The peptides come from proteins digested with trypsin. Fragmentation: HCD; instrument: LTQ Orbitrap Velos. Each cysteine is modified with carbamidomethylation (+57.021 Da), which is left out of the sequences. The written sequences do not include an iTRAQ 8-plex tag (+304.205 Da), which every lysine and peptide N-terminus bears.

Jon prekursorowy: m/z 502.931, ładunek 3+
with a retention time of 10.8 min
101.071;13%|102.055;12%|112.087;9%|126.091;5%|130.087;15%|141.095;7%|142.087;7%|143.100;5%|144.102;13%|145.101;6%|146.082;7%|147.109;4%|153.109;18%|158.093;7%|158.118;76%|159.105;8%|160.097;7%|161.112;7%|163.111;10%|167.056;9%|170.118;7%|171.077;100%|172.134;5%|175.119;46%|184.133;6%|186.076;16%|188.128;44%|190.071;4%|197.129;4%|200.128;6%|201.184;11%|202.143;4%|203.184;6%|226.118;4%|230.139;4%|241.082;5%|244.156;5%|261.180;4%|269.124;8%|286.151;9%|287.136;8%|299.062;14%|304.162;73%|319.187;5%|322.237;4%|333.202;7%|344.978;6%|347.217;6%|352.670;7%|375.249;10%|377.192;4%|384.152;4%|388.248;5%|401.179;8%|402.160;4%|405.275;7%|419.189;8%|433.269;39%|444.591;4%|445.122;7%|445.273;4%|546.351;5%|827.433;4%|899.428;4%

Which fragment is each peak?
175.119: y1
304.162: y2
419.189: y3
352.670: y5(2+)
433.269: b1
546.351: b2
158.093: y1-NH3
286.151: y2-H2O
287.136: y2-NH3
401.179: y3-H2O
402.160: y3-NH3
405.275: a1
101.071: immonium Q
102.055: immonium E
112.087: immonium R-NH3

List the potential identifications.
- QIQEERDER	0.99

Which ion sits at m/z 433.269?
mz=433.269; ion=b1; description=the first residue (Q), charge 1+

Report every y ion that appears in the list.
y1, y2, y3 and y5.

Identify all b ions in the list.
b1 and b2.